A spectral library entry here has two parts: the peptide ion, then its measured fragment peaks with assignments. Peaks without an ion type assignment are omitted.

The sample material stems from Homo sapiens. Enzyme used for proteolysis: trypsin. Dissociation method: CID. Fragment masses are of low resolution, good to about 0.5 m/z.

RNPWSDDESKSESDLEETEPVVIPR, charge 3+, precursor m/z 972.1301
385.24|124 [y(3)+] 554.32|172 [b(4)+] 680.50|999 [y(6)+] 681.48|389 [y(6)+ M+1] 716.61|130 [b(12)++]
756.44|212 [b(6)+] 757.45|103 [b(6)+ M+1] 808.56|99 [b(14)-H2O++] 809.55|325 [y(7)+] 810.60|130 [y(7)+ M+1]
817.63|493 [b(14)++] 865.18|106 [b(15)-H2O++] 871.42|329 [b(7)+] 872.52|173 [b(7)+ M+1] 873.81|141 [b(15)++]
910.59|492 [y(8)+] 911.61|226 [y(8)+ M+1] 938.73|310 [b(16)++] 958.26|170 [y(17)++] 1000.44|337 [b(8)+]
1001.51|209 [b(8)+ M+1] 1002.91|128 [b(17)++] 1021.64|89 [y(9)-H2O+] 1022.54|94 [y(18)++] 1039.66|506 [y(9)+]
1040.63|262 [y(9)+ M+1] 1044.71|139 [b(18)-H2O++] 1053.78|195 [b(18)++] 1087.52|244 [b(9)+] 1088.54|111 [b(9)+ M+1]
1118.24|813 [b(19)++] 1150.71|84 [y(10)-H2O+] 1168.70|440 [y(10)+] 1169.77|272 [y(10)+ M+1] 1256.84|107 [b(22)-H2O++]
1265.88|512 [b(22)++] 1281.73|300 [y(11)+] 1282.79|242 [y(11)+ M+1] 1322.40|492 [b(23)++] 1396.82|99 [y(12)+]
1397.80|91 [y(12)+ M+1] 1483.81|177 [y(13)+] 1484.86|92 [y(13)+ M+1] 1699.86|108 [y(15)+] 1700.92|93 [y(15)+ M+1]
Estimated confidence: 0.99